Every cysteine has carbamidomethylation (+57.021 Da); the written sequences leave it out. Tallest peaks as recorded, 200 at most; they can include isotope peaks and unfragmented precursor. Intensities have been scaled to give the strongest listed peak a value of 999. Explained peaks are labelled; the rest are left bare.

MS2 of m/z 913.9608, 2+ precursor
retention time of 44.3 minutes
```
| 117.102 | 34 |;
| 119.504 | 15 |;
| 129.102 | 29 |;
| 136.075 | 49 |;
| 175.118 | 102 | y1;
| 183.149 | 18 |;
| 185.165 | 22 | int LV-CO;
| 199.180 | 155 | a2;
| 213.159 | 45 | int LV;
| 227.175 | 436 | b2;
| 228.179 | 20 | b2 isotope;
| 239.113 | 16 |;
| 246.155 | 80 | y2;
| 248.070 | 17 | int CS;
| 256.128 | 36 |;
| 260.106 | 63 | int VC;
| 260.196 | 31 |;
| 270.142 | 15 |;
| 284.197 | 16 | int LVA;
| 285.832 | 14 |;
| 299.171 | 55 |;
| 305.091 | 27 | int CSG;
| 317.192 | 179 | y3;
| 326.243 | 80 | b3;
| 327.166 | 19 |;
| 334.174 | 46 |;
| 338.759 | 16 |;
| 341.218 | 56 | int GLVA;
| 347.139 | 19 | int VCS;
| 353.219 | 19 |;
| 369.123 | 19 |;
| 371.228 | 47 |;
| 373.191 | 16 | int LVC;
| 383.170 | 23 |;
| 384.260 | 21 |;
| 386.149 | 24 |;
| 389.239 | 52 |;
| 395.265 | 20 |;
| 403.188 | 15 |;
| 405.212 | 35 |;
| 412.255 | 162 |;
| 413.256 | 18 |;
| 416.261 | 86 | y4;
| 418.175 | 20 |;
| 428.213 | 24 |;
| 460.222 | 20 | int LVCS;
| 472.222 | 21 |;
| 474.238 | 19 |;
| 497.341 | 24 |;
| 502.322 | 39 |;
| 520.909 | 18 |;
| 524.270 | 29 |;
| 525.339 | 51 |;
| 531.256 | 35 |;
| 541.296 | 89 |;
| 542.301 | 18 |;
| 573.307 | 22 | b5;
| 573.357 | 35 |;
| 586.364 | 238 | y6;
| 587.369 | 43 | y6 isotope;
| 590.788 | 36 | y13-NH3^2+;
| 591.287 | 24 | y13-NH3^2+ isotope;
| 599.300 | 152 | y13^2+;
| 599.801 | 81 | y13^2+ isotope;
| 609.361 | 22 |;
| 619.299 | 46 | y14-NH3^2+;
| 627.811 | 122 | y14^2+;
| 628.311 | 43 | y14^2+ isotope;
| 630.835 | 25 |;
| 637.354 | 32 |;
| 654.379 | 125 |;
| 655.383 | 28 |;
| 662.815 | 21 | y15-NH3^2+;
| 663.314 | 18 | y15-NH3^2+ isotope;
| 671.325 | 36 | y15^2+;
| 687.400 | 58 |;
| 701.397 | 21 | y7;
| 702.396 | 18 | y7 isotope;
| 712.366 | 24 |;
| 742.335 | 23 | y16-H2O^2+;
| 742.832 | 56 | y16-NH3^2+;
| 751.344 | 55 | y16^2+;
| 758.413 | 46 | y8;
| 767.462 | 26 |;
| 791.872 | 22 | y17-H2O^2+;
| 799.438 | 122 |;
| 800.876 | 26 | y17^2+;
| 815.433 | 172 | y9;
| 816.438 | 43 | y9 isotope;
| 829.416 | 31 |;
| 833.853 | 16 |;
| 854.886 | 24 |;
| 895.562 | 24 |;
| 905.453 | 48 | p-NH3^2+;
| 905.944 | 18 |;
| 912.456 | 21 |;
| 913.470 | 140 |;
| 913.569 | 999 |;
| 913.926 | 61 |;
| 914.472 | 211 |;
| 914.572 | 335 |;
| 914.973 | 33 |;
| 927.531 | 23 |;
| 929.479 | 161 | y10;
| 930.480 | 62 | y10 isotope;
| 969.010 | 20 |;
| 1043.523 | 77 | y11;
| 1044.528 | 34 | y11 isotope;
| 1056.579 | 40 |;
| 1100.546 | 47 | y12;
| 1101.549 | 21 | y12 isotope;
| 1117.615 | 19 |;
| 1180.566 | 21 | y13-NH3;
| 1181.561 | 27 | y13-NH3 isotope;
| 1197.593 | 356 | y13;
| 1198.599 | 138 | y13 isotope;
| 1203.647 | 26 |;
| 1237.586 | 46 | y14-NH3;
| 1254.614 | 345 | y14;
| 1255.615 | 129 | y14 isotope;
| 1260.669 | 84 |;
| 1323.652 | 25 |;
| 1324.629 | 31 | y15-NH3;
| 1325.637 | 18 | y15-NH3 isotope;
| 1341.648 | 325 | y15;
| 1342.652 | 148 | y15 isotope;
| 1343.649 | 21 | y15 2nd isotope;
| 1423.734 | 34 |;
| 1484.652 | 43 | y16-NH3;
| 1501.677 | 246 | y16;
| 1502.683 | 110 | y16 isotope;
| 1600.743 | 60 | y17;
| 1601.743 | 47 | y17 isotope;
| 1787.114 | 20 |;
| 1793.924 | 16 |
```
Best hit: ILVCSGPGNNGGDGLVAAR
Match confidence: very strong
Elemental formula: C75H127N25O26S | Monoisotopic mass: 1825.9105 Da | Precursor error: -1.9 ppm | Share of listed intensity explained: 58% | Bonds covered: 16 of 18 | From protein: NAD(P)H-hydrate epimerase (LOC116286251, A0A6P8H803) | Location: 95-113 | Precursor neutral mass: 1825.907 Da

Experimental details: Sample species: Actinia fragacea. Sample details: material: nematocysts; extract: SDT buffer protein extract, trypsin digest. The protease here was trypsin. The experiment used Q Exactive HF as its mass spectrometer.